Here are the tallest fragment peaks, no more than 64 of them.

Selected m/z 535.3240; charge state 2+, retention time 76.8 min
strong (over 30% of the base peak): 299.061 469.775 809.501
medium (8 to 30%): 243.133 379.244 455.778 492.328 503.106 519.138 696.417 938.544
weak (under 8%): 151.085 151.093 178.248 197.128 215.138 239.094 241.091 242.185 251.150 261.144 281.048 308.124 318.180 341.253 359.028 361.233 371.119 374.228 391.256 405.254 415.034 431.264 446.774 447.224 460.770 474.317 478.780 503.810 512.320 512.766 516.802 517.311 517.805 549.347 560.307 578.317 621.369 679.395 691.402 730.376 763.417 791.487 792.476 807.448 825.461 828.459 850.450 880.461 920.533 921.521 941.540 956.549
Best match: KLHLGFIEI
Confidence: 99%
PTMs: none
Elemental formula: C52H84N12O12
Calculated mass: 1068.6332 Da
Precursor mass error: +0.3 ppm
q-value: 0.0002
Source protein: Putative RNA-binding protein Luc7-like 2 (LUC7L2, Q9Y383)
Protein positions: 213-221
Taxon: Homo sapiens
Measured neutral mass: 1068.633 Da
Order not fixed by the main ion series: none
Assigned peaks:
b2+	242.185
y2-H2O+	243.133
internal LH	251.150
y2+	261.144
internal LGF	318.180
b3-H2O+	361.233
y3+	374.228
b3+	379.244
b7++	405.254
internal LGFI	431.264
internal GFIE	447.224
b8-H2O++	460.770
b8++	469.775
b4-H2O+	474.317
b4+	492.328
b5+	549.347
y5-H2O+	560.307
y5+	578.317
b6-NH3+	679.395
y6+	691.402
b6+	696.417
b7-H2O+	791.487
b7-NH3+	792.476
b7+	809.501
y7+	828.459
b8-H2O+	920.533
b8-NH3+	921.521
b8+	938.544
y8+	941.540

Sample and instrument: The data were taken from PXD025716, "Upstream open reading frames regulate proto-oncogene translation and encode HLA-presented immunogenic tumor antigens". Species sampled: Homo sapiens. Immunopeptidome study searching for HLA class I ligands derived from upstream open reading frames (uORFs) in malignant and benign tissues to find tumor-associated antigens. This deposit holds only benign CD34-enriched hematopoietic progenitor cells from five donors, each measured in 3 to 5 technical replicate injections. Sample conditions: material: CD34-enriched hematopoietic progenitor cells from mobilized blood; clinical group: benign (no hematological malignancy); extract: HLA class I peptides (W6/32 immunoaffinity); method: nano-LC-MS/MS, Orbitrap Fusion Lumos, CID, positive. The peptides were analyzed without enzymatic digestion. Which fragmentation method? CID.